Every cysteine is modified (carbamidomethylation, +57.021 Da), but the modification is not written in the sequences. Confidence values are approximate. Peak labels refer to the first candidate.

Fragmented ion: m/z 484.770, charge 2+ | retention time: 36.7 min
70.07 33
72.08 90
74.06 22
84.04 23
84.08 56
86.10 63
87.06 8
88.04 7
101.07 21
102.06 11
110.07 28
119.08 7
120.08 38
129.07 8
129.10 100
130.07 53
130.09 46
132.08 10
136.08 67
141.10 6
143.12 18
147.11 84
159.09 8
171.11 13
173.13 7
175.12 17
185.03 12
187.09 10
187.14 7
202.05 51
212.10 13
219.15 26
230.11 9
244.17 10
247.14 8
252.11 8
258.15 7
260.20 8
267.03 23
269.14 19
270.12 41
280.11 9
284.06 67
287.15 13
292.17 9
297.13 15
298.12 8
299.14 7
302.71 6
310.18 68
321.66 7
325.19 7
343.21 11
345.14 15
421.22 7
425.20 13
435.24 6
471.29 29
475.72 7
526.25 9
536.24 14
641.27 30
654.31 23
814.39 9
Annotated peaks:
| m/z | ion |
|---|---|
| 147.11 | y1 +K |
| 260.20 | y2 +I |
| 471.29 | y4 +PN |
| 435.24 | y7++ +FNH |
| 247.14 | b2 +VF |
| 129.10 | y1-H2O |
| 130.09 | y1-NH3 |
| 219.15 | a2 |
| 325.19 | int(PNI) |
| 70.07 | imm(P) |
| 72.08 | imm(V) |
| 84.08 | imm(K-NH3) |
| 86.10 | imm(L/I) |
| 87.06 | imm(N) |
| 110.07 | imm(H) |
| 120.08 | imm(F) |
Plausible peptides:
1. VFNHPNIK (0.99)
Modified residues: none
Molecular formula: C45H69N13O11
Monoisotopic mass: 967.5240 Da
Matched intensity: 42%
Protein match: Probable glutathione S-transferase gst-36 (gst-36, Q09607)
Residues: 192-199
Organism: Caenorhabditis elegans
Precursor neutral mass: 967.525 Da
Residues the ladder does not order: N3-H4, P5-N6

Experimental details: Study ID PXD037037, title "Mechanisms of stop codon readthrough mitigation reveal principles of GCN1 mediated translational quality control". Species in the dataset: Caenorhabditis elegans and Homo sapiens. Worm lysates were used for GFP-Trap or UV-crosslinked biotinylated-probe mRNA pull-down. Bound proteins were digested on-bead with the iST kit (trypsin) and measured label-free on a Q Exactive HF. Enzymatic digestion was performed using trypsin. The instrument in this experiment was Q Exactive HF; ions were fragmented by HCD.